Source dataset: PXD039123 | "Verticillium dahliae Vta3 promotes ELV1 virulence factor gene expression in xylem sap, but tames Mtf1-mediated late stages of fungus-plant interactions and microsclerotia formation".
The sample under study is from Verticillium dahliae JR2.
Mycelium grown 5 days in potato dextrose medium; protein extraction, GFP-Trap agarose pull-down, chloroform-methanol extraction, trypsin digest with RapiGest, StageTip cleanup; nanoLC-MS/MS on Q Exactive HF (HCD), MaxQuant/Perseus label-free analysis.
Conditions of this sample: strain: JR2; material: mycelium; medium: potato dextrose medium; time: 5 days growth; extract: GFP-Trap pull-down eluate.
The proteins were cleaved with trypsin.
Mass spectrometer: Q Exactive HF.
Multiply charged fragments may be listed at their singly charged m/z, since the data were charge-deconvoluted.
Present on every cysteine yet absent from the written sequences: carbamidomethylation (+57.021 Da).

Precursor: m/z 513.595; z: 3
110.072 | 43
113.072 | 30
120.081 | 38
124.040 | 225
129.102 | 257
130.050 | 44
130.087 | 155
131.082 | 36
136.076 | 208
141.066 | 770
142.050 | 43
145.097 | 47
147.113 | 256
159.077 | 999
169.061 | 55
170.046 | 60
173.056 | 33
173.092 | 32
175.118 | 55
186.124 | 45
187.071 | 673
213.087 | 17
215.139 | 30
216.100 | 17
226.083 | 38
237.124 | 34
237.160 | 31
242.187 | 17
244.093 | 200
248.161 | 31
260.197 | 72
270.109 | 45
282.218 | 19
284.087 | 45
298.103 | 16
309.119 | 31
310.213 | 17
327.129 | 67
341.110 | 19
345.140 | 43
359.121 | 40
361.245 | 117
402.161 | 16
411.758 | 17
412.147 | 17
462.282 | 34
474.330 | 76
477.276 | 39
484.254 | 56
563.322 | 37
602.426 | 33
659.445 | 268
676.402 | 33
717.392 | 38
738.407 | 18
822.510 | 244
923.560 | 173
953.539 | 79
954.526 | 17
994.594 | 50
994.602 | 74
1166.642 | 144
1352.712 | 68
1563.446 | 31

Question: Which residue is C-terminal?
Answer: That is lysine (K).

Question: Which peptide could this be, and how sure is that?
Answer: GEGEGDATYGKLTLK
Posterior probability: 99%
Alternative assignments: nothing close

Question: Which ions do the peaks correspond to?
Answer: 129.102 -> y1-H2O, 130.087 -> y1-NH3, 136.076 -> immonium Y, 145.097 -> internal AT-CO, 147.113 -> y1, 159.077 -> a2, 169.061 -> b2-H2O, 173.056 -> internal GD, 173.092 -> internal AT, 186.124 -> internal GK, 187.071 -> b2, 215.139 -> internal LT, 216.100 -> a3, 226.083 -> b3-H2O, 242.187 -> y2-H2O, 244.093 -> b3, 260.197 -> y2, 345.140 -> internal GDAT, 359.121 -> internal GEGD, 361.245 -> y3, 411.758 -> y7 2+, 412.147 -> b5-H2O, 462.282 -> y8 2+, 474.330 -> y4, 602.426 -> y5, 659.445 -> y6, 822.510 -> y7, 923.560 -> y8, 994.594 -> y9, 1166.642 -> y11, 1352.712 -> y13

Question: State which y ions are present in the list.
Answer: y1, y2, y3, y4, y5, y6, y7, y8, y9, y11 and y13.